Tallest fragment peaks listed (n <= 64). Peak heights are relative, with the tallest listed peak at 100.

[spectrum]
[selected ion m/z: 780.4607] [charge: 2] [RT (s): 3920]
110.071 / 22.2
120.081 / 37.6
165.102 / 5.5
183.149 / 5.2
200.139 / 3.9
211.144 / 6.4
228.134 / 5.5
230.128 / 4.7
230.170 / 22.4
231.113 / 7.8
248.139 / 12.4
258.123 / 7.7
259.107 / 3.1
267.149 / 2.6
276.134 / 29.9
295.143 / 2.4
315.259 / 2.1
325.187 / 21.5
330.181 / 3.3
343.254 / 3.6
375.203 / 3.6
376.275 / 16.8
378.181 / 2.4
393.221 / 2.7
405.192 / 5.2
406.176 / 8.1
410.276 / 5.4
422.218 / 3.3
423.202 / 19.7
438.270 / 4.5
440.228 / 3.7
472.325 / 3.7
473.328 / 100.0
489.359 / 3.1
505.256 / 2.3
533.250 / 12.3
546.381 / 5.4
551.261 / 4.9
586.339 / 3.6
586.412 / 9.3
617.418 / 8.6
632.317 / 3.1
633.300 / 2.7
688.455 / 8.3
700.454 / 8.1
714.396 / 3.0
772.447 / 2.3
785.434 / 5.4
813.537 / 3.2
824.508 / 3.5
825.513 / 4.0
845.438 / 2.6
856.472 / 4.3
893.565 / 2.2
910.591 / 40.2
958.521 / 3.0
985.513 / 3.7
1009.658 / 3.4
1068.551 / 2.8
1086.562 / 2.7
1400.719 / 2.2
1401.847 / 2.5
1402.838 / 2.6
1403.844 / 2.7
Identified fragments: 376.275 = y1; 473.328 = y2; 586.412 = y3; 700.454 = y4; 813.537 = y5; 910.591 = y6; 1009.658 = y7; 276.134 = b2; 423.202 = b3; 551.261 = b4; 893.565 = y6-NH3; 258.123 = b2-H2O; 259.107 = b2-NH3; 405.192 = b3-H2O; 406.176 = b3-NH3; 533.250 = b4-H2O; 632.317 = b5-H2O; 633.300 = b5-NH3; 248.139 = a2; 183.149 = internal-PL-CO; 200.139 = internal-QV-CO; 211.144 = internal-PL; 228.134 = internal-QV; 267.149 = internal-FF-CO; 295.143 = internal-FF; 325.187 = internal-QVP; 375.203 = internal-FQV; 438.270 = internal-QVPL; 120.081 = immonium F; 230.170 = whole tag
Proposed peptide: QFFQVPLNIPK[+229.1629]
Probability correct: 99%
Runners-up: n/a
Elemental formula: C73[13C]4H119N16[15N]O17
Calculated mass: 1558.9074 Da
Bond coverage: 9 of 10
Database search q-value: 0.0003
Source protein: Glutathione S-transferase kappa 1 (Gstk1, Q9DCM2)

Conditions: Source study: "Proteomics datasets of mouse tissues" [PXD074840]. Species of origin: Mus musculus. Experimental condition: strain: C57BL/6N; sex: male and female mixed in TMT set. Cleaved with trypsin. Fragmentation: HCD; instrument: Orbitrap Exploris 240.